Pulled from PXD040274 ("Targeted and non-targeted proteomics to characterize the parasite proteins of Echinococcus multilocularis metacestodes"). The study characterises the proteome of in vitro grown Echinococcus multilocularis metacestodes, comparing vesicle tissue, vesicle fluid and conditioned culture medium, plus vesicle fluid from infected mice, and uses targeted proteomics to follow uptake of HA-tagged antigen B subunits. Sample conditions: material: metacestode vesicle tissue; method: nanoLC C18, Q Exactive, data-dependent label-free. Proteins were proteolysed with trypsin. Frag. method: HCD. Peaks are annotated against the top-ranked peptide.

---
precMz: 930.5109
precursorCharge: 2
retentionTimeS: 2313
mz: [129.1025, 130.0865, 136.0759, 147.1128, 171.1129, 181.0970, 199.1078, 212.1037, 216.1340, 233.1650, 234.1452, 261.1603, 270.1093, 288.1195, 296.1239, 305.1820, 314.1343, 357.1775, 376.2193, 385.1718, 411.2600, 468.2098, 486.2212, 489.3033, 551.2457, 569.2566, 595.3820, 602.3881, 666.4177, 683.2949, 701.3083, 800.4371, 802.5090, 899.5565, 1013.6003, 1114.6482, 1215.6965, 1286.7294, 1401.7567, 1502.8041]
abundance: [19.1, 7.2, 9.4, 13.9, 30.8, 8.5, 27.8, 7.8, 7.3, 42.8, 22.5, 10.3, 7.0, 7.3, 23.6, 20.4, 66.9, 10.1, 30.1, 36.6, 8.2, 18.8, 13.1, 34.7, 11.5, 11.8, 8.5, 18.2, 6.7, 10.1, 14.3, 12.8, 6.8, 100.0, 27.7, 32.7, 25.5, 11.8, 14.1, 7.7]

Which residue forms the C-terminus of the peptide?
K, that is, lysine.

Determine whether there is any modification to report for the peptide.
No, there is none to report.

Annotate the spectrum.
147.1128 [y1 +K]; 234.1452 [y2 +S]; 305.1820 [y3 +A]; 376.2193 [y4 +A]; 489.3033 [y5 +L]; 602.3881 [y6 +I]; 802.5090 [y8 +SL]; 899.5565 [y9 +P]; 1013.6003 [y10 +N]; 1114.6482 [y11 +T]; 1215.6965 [y12 +T]; 1286.7294 [y13 +A]; 1401.7567 [y14 +D]; 1502.8041 [y15 +T]; 800.4371 [y16 2+ +P]; 261.1603 [b2 +FL]; 129.1025 [y1-H2O]; 130.0865 [y1-NH3]; 216.1340 [y2-H2O]; 233.1650 [a2]; 171.1129 [internal PT-CO]; 181.0970 [internal PT-H2O]; 199.1078 [internal PT]; 212.1037 [internal NP]; 270.1093 [internal TDA-H2O]; 288.1195 [internal TDA]; 296.1239 [internal PTD-H2O]; 314.1343 [internal PTD]; 385.1718 [internal PTDA]; 411.2600 [internal PSLI]; 486.2212 [internal PTDAT]; 595.3820 [internal PSLILA]

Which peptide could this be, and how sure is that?
FLPTDATTNPSLILAASK 99%

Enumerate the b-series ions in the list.
b2.

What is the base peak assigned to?
The peak at m/z 899.5565 is y9: the last 9 residues (PSLILAASK), charge 1+.